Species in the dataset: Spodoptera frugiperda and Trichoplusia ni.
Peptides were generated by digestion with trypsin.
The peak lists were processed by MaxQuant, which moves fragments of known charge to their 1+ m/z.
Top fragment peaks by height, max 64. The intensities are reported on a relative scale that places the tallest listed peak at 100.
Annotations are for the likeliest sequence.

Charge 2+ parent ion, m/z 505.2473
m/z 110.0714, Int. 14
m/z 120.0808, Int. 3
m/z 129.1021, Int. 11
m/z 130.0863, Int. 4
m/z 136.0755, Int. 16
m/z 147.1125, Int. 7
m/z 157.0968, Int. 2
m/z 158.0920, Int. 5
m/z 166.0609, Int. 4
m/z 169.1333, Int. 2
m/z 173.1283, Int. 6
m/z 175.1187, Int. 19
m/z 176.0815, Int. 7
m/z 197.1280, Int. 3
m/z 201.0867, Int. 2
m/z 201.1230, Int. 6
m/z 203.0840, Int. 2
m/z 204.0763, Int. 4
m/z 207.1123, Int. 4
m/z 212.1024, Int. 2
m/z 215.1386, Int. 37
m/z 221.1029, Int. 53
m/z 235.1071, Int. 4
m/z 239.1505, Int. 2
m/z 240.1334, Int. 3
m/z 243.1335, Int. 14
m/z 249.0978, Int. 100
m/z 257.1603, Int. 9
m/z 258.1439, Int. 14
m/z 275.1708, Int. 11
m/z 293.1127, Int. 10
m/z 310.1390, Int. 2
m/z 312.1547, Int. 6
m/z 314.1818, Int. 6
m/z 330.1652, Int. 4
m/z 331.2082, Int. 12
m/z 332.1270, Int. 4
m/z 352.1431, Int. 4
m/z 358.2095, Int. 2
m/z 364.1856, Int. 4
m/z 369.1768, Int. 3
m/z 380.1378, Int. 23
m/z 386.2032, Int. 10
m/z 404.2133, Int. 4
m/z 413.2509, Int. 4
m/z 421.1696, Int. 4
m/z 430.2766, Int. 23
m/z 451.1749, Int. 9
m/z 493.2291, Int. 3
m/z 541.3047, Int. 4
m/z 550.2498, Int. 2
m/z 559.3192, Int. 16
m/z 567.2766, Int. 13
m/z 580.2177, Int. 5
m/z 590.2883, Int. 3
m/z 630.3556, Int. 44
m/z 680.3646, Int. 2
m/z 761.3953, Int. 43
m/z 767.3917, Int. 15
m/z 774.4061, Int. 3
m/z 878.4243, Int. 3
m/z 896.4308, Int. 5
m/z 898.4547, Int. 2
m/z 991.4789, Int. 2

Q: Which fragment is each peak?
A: [(175.1187, "y1"), (331.2082, "y3"), (430.2766, "y4"), (559.3192, "y5"), (630.3556, "y6"), (761.3953, "y7"), (898.4547, "y8"), (249.0978, "b2"), (380.1378, "b3"), (451.1749, "b4"), (580.2177, "b5"), (158.0920, "y1-NH3"), (257.1603, "y2-NH3"), (314.1818, "y3-NH3"), (413.2509, "y4-NH3"), (541.3047, "y5-H2O"), (221.1029, "a2"), (352.1431, "a3"), (129.1021, "internal VG-CO"), (157.0968, "internal VG"), (201.0867, "internal AE"), (203.0840, "internal MA"), (332.1270, "internal MAE"), (110.0714, "immonium H")]

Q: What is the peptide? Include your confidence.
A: [Gln->pyro-Glu]-QHMAEVGVR (prob. 0.99)

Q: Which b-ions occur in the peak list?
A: b2, b3, b4 and b5.

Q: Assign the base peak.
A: What appears at m/z 249.0978 is b2, namely the first 2 residues (QH), charge 1+.